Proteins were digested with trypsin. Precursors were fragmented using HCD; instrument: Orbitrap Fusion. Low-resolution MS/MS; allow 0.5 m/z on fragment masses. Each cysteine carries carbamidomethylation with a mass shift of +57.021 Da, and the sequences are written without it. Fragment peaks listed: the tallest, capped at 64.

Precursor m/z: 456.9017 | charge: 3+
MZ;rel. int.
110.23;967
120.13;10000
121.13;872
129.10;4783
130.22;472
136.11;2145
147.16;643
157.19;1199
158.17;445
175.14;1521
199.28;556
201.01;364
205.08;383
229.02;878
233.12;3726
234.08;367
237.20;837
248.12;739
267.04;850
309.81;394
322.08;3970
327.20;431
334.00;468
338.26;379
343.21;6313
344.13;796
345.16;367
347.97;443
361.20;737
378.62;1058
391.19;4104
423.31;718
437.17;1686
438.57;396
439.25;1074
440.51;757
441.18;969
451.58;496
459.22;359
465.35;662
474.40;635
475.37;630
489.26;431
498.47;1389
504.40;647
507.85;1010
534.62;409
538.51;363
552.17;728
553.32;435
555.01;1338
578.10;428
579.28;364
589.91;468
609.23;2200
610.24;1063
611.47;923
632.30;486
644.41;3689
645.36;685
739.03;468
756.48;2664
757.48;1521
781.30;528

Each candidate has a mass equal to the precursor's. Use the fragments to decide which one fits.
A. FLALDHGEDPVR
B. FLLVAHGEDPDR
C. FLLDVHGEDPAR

C

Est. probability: 99%
Ion assignments: 110.23 (Imm-H) | 120.13 (Imm-F) | 157.19 (y1-H2O) | 175.14 (y1) | 233.12 (a2) | 343.21 (y3) | 391.19 (y7²⁺) | 441.18 (y4-NH3 or y8²⁺) | 489.26 (b4) | 498.47 (y9²⁺) | 555.01 (y10²⁺) | 644.41 (y6) | 645.36 (y6 M+1) | 781.30 (y7)